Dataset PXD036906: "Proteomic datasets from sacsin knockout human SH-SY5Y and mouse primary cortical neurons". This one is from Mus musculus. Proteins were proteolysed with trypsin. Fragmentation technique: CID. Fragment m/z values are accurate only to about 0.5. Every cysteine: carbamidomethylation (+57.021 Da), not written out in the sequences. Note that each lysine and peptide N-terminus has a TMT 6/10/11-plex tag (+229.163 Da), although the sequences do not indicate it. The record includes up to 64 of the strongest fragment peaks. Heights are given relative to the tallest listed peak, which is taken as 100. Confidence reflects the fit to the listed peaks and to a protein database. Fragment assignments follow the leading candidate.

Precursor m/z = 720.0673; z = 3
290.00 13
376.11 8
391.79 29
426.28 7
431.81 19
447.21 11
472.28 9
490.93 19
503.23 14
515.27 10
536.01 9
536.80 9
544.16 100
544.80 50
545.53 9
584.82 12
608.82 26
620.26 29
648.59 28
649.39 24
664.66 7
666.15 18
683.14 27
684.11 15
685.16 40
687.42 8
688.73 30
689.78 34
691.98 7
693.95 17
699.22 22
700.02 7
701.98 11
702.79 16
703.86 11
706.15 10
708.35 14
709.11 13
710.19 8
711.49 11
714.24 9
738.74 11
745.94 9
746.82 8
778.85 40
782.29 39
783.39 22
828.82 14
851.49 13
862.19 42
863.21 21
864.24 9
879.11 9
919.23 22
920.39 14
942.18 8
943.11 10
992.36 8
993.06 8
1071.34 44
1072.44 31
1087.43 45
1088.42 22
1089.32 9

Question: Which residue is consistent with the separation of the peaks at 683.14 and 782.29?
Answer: The spacing of 99.15 matches valine (V), whose residue mass is 99.07.

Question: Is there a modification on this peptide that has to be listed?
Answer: No modification to report.

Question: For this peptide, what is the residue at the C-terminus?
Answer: R = arginine.

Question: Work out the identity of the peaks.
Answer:
y11 2+: 544.16
b9 2+: 584.82
y12 2+: 608.82
b10 2+: 620.26
b11 2+: 648.59
y6: 666.15
b5: 683.14
b5 iso1: 684.11
y13 2+: 688.73
b6: 782.29
b6 iso1: 783.39
y16 2+: 851.49
y8: 862.19
y8 iso1: 863.21
y9: 919.23
y9 iso1: 920.39
b7: 942.18
b18 2+: 992.36
b8: 1071.34
b8 iso1: 1072.44
y11: 1087.43
y11 iso1: 1088.42

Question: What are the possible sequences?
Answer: AGVLLVCEPAGPVYTGGLR (99%)

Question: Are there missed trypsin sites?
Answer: Count: 0.

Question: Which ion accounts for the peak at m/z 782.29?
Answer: m/z 782.29 = b6; the first 6 residues (AGVLLV), charge 1+.

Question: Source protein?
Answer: Octanoyl-[acyl-carrier-protein]:protein N-octanoyltransferase LIPT2, mitochondrial (Lipt2, Q9D009), residues 44 to 62.